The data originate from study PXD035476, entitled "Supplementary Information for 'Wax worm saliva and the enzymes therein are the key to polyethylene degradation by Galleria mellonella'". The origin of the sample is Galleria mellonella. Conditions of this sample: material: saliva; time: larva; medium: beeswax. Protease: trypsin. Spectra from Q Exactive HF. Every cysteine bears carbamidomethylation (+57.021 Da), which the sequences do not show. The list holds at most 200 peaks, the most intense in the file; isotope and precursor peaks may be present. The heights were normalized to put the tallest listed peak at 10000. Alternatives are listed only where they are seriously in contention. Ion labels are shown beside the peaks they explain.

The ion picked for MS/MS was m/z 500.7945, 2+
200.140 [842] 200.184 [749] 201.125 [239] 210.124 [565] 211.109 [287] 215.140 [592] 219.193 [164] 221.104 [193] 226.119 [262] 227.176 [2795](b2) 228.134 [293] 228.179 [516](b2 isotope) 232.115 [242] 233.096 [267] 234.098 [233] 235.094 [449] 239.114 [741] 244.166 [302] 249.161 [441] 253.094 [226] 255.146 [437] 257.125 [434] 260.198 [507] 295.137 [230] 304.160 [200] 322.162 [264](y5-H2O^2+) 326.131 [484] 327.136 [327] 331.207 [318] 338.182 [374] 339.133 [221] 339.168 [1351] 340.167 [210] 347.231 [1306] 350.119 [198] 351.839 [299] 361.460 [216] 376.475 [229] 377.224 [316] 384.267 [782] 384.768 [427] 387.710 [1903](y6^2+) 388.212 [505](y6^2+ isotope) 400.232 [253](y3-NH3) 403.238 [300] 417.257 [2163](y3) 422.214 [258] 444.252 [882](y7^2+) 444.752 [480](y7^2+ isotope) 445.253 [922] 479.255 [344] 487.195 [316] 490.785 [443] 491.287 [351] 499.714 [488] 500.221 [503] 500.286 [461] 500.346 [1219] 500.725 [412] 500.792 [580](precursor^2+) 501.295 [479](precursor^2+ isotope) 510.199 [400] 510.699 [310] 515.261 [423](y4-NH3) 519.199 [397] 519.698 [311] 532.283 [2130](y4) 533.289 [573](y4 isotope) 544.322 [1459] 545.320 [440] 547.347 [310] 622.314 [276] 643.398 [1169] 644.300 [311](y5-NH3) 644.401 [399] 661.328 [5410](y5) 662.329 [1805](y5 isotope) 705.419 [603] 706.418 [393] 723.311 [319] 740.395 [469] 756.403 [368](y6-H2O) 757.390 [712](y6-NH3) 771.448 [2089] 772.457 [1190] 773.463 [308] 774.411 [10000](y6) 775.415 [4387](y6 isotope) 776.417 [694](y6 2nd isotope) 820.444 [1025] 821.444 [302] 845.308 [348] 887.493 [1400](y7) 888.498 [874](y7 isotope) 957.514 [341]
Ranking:
- LLLEDNKR (very high)
Molecular formula: C43H77N13O14; Calculated monoisotopic mass: 999.5713 Da; Precursor error: +3.1 ppm; Intensity explained: 53%; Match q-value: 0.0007; From protein: Basic juvenile hormone-suppressible protein 1 (LOC113509921, A0A6J1WF64); Location: 339-346; Order not shown by the fragments: N6-R8
Likely also present: GHMAM[Oxidation]HDGTTVSLK/3 at m/z 500.90, with y2 260.198, b3 326.131, y3 347.231, y5 547.347, y7 705.419, y8 820.444